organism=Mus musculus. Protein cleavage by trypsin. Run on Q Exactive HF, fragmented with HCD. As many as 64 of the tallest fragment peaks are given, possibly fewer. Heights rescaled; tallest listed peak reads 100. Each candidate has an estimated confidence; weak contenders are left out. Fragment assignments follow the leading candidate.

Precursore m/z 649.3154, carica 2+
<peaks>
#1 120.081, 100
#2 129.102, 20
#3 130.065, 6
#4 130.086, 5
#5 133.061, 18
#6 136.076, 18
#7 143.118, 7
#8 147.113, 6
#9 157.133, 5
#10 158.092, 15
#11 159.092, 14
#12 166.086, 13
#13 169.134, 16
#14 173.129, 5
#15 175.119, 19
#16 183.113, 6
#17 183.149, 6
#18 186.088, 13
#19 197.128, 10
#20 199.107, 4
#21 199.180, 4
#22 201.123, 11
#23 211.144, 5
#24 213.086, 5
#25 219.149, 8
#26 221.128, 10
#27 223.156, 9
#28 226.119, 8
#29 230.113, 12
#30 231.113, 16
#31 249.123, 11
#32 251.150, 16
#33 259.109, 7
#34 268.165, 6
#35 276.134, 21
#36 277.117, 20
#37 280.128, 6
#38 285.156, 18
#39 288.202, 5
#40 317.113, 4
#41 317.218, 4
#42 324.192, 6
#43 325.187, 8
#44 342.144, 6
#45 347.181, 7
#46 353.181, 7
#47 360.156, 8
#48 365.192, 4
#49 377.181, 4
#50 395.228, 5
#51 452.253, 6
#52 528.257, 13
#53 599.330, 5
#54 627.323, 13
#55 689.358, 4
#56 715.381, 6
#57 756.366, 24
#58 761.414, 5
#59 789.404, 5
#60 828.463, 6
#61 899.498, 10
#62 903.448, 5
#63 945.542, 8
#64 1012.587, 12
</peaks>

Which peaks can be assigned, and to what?
imm F at 120.081 | imm Y at 136.076 | y1 at 166.086 | a2 at 223.156 | b2 at 251.150 | y2-H2O at 276.134 | y2-NH3 at 277.117 | b3-H2O at 347.181 | b3 at 365.192 | y3-H2O at 377.181 | b4 at 528.257 | a5 at 599.330 | b5 at 627.323 | b6 at 756.366

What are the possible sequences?
HLNYVEFTQF
Estimated confidence: almost certain, 99%